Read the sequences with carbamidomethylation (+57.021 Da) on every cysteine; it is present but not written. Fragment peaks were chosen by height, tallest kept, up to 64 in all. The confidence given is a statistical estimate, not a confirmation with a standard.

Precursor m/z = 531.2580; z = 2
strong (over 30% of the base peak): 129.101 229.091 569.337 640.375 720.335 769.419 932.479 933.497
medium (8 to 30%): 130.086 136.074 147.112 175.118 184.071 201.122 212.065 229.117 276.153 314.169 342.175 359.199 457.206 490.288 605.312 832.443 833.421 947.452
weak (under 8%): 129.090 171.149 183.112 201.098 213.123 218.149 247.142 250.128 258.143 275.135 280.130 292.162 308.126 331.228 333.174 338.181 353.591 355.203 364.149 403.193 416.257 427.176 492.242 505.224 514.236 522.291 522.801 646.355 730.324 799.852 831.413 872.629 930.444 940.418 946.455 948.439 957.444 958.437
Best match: NNIDDTIEK
Reliability: high
Error: -2.1 ppm; Share of listed intensity explained: 41%; Backbone bonds with an ion: 7 of 8; Source protein: Importin subunit alpha-1 (ima-1, Q22560); Residues: 503-511; Taxon: Caenorhabditis elegans; Observed mass: 1060.501 Da; Residues the ladder does not order: T6-I7
Assigned peaks: 129.101 (y1-H2O); 130.086 (y1-NH3); 147.112 (y1); 201.098 (a2); 212.065 (b2-NH3); 229.091 (b2); 258.143 (y2-H2O); 276.153 (y2); 342.175 (b3); 457.206 (b4); 490.288 (y4); 605.312 (y5); 720.335 (y6); 833.421 (y7); 930.444 (y8-NH3); 947.452 (y8)

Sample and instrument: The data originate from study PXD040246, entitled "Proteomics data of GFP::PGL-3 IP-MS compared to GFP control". Sampled organism(s): Caenorhabditis elegans. Recorded for this sample: material: embryos; treatment: heat stress (26 °C); extract: GFP-Trap immunoprecipitation. Digested with trypsin. Run on Orbitrap Exploris 480, fragmented with HCD.